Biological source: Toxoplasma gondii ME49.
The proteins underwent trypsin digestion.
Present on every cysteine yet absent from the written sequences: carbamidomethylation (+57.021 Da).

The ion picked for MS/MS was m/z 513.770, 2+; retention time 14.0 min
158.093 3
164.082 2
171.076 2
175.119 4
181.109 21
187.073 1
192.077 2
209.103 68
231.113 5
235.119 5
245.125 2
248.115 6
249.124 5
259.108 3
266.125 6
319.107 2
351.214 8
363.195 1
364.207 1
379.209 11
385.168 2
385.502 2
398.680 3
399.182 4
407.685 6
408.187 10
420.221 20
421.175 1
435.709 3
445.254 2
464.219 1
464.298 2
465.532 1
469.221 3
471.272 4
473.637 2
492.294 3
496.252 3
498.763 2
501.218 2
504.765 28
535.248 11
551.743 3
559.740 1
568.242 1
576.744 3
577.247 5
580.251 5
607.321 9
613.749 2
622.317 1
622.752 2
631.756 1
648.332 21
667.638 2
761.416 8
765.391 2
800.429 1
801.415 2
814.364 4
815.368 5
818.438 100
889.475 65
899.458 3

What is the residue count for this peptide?
Its length is 10 residues.

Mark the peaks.
y1-NH3: 158.093
y1: 175.119
a2: 181.109
DA internal: 187.073
b2: 209.103
y2-NH3: 245.125
b3-H2O: 248.115
b3: 266.125
a4: 351.214
b4: 379.209
y4: 420.221
a5: 464.298
b5: 492.294
p-H2O^2: 504.765
y5: 535.248
b6: 607.321
y6: 648.332
y7: 761.416
b8: 765.391
y8-H2O: 800.429
y8-NH3: 801.415
y8: 818.438
y9: 889.475

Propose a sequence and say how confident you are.
HAGILDASSR
Match probability: 0.99